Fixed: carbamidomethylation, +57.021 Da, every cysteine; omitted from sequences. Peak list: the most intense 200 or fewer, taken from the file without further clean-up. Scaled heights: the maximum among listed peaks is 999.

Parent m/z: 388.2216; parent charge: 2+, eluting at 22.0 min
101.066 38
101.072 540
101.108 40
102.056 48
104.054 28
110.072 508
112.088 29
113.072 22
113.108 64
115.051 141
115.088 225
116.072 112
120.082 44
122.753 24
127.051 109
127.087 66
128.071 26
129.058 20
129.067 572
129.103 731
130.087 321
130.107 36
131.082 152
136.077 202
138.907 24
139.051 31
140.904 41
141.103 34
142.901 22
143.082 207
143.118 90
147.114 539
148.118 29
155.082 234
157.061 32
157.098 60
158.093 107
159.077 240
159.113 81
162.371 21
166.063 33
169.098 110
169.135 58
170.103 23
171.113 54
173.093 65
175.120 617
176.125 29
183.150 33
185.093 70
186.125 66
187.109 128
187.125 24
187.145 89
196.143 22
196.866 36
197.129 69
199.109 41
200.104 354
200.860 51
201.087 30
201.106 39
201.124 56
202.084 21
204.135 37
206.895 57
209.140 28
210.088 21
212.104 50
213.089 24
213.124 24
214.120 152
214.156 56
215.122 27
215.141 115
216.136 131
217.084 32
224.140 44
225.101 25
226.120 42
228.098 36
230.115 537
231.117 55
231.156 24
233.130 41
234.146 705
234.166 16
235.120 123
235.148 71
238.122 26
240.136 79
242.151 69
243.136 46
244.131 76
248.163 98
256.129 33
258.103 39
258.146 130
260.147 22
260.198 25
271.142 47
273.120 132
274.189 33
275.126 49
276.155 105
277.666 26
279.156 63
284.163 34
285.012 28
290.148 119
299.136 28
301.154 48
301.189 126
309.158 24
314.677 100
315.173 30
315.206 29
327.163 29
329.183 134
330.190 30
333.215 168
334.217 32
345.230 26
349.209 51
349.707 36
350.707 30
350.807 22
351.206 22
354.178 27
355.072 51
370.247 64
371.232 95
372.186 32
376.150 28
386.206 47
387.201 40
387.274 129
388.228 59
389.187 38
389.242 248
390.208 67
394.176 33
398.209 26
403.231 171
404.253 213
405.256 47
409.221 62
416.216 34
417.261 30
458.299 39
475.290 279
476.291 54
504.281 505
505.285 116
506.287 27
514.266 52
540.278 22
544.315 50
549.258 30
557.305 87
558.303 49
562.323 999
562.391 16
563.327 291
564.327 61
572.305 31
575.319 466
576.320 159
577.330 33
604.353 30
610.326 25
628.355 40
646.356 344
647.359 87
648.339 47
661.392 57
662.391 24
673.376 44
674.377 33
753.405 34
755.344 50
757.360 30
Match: GGVSAAVSK
Estimated probability: 99%
Modifications: none
Chemical formula: C32H58N10O12
Monoisotopic mass: 774.4236 Da
Organism: Candida albicans
Cleavage: one end was not made by the enzyme
Explained peaks:
562.323	y_6
129.103	y_1-H2O
234.146	y_2
147.114	y_1
230.115	internal-SAA
130.087	y_1-NH3
563.327	y_6 13C
475.290	y_5
404.253	y_4
333.215	y_3
214.120	b_3
115.051	b_2
329.183	internal-VSAA
216.136	y_2-H2O
258.146	internal-VSA
240.136	internal-VSA-H2O
244.131	internal-GVS
235.148	y_2 13C
242.151	internal-AAV
186.125	a_3
564.327	y_6 13C2
661.392	y_7
231.117	internal-SAA 13C
476.291	y_5 13C
212.104	internal-SAA-H2O
544.315	y_6-H2O
301.154	b_4
405.256	y_4 13C
226.120	internal-GVS-H2O
101.108	immonium K
130.107	y_1-H2O 13C
372.186	b_5
334.217	y_3 13C
315.206	y_3-H2O
148.118	y_1 13C
215.122	b_3 13C
354.178	b_5-H2O
662.391	y_7 13C

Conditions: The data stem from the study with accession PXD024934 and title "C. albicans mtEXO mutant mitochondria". The sample was taken from Candida albicans. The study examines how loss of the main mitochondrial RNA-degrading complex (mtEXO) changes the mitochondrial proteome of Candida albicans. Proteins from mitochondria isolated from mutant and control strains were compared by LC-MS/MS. The sample: material: isolated mitochondria; extract: FASP trypsin digest. Protease used: trypsin. Spectra from LTQ Orbitrap Elite, fragmentation method HCD.